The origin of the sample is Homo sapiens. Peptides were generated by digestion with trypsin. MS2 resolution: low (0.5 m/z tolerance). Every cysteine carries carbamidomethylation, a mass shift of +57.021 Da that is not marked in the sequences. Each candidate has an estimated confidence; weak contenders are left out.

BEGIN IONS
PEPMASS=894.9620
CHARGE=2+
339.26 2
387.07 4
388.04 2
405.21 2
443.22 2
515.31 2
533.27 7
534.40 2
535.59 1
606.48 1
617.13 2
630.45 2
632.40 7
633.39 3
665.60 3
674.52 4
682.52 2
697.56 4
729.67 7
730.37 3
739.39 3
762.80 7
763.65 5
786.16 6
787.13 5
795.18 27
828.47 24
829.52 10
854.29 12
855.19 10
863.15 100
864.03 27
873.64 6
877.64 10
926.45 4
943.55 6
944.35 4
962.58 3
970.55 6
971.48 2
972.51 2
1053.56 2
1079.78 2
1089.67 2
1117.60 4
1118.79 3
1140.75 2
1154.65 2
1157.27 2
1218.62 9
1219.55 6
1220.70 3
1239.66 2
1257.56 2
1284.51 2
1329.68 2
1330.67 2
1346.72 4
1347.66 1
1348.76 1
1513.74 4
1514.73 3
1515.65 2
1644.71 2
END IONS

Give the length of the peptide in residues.
Peptide length = 16 residues.

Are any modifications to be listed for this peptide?
Yes, the peptide carries oxidation on M7.

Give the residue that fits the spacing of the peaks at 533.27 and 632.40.
A residue mass of 99.07, that of valine (V), matches the observed gap of 99.13.

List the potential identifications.
TVNQQTM(ox)AAPVVKEEK (confidence 99%)

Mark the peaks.
| m/z | ion |
|---|---|
| 795.18 | y14(2+) |
| 828.47 | y7 |
| 829.52 | y7 isotope |
| 1218.62 | y11 |
| 533.27 | y4 |
| 632.40 | y5 |
| 943.55 | b9-18 |
| 970.55 | y9 |
| 1219.55 | y11 isotope |
| 1513.74 | b14 |
| 1117.60 | y10 |
| 1346.72 | y12 |
| 633.39 | y5 isotope |
| 1514.73 | b14 isotope |
| 1118.79 | y10 isotope |
| 971.48 | y9 isotope |
| 1329.68 | y12-17 |
| 1239.66 | b12-17 |
| 534.40 | y4 isotope |
| 405.21 | y3 |
| 443.22 | b4 |
| 1330.67 | y12-17 isotope |
| 1347.66 | y12 isotope |

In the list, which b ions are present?
b4 and b14.